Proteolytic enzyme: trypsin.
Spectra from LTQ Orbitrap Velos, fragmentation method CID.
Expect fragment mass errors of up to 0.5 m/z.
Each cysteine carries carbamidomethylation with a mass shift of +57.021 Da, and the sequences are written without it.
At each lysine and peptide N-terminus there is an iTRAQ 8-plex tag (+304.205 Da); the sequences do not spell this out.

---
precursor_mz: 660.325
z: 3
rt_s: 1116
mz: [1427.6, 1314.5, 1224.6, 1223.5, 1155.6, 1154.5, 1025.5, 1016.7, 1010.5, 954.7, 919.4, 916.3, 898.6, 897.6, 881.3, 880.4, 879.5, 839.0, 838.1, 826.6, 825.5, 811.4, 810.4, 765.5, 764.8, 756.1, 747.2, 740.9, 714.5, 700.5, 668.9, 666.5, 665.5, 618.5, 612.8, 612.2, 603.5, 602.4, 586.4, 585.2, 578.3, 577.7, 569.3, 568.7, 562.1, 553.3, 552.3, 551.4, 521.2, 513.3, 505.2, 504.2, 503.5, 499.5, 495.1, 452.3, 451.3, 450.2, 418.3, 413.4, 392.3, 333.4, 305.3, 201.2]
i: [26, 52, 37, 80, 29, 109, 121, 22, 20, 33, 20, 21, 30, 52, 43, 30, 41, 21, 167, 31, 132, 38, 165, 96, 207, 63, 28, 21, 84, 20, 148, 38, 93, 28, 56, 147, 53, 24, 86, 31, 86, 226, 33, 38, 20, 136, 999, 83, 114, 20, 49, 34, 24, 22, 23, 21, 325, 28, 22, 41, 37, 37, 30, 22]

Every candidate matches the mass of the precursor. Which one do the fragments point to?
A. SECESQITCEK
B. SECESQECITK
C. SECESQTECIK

Candidate B. b and y ions matched: 9 for A, 16 for B and 8 for C.

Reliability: 99%
Matched peaks: 333.4 [y3++]; 392.3 [b1]; 413.4 [y4++]; 451.3 [y1]; 452.3 [y1 isotope]; 521.2 [b2]; 552.3 [y2]; 553.3 [y2 isotope]; 577.7 [b7++]; 665.5 [y3]; 666.5 [y3 isotope]; 714.5 [b9++]; 764.8 [b10++]; 810.4 [b4]; 811.4 [b4 isotope]; 825.5 [y4]; 826.6 [y4 isotope]; 879.5 [b5-H2O]; 954.7 [y5]; 1025.5 [b6]; 1154.5 [b7]; 1155.6 [b7 isotope]; 1314.5 [b8]; 1427.6 [b9]